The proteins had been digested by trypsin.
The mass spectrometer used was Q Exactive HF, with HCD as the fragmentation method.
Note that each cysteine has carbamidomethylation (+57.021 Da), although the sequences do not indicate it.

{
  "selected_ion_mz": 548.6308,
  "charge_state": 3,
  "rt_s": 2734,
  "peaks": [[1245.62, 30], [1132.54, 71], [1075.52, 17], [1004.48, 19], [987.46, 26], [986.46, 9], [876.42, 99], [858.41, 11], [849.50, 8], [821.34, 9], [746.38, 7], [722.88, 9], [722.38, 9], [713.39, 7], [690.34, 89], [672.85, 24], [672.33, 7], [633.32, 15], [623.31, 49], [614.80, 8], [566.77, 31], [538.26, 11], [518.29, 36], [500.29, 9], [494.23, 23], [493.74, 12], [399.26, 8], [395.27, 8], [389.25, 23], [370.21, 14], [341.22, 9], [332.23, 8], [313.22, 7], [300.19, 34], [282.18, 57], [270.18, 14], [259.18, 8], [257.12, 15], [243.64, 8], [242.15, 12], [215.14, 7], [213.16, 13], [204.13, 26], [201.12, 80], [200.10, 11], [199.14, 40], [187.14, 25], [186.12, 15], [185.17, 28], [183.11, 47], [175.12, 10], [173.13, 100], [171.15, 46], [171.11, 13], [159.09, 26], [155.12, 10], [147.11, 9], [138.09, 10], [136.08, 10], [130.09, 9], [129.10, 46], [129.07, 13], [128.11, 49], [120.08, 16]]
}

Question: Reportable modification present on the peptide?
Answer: None.

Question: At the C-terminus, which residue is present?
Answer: It is lysine (K).

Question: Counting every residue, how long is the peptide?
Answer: The peptide has 16 residues.

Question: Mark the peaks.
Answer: 147.11 [y1]; 204.13 [y2]; 332.23 [y3]; 389.25 [y4]; 518.29 [y5]; 633.32 [y6]; 690.34 [y7]; 876.42 [y8]; 1004.48 [y9]; 1075.52 [y10]; 538.26 [y10^2]; 1132.54 [y11]; 566.77 [y11^2]; 1245.62 [y12]; 623.31 [y12^2]; 672.85 [y13^2]; 722.38 [y14^2]; 201.12 [b2]; 300.19 [b3]; 399.26 [b4]; 129.10 [y1-H2O]; 130.09 [y1-NH3]; 186.12 [y2-H2O]; 500.29 [y5-H2O]; 672.33 [y7-H2O]; 858.41 [y8-H2O]; 987.46 [y9-NH3]; 493.74 [y9-H2O^2]; 494.23 [y9-NH3^2]; 614.80 [y12-NH3^2]; 183.11 [b2-H2O]; 282.18 [b3-H2O]; 173.13 [a2]; 129.07 [internal GA]; 171.11 [internal LG]; 171.15 [internal VV-CO]; 185.17 [internal VL-CO]; 199.14 [internal VV]; 200.10 [internal AQ]; 213.16 [internal VL]; 242.15 [internal LGA]; 257.12 [internal GAQ]; 270.18 [internal VLG]; 341.22 [internal VLGA]; 370.21 [internal LGAQ]; 159.09 [immonium W]; 722.88 [y14^2 13C]

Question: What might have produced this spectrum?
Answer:
- VTVVLGAQWGDEGKGK	0.99

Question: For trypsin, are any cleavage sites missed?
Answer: 1, C-terminal to K14.

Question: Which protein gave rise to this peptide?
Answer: Adenylosuccinate synthetase isozyme 2 (Adss2, P46664), residues 30 to 45 (other genes whose proteins hold it: 1).

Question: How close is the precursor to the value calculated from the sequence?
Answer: Against the calculated m/z of 548.6299, the error is +1.6 ppm.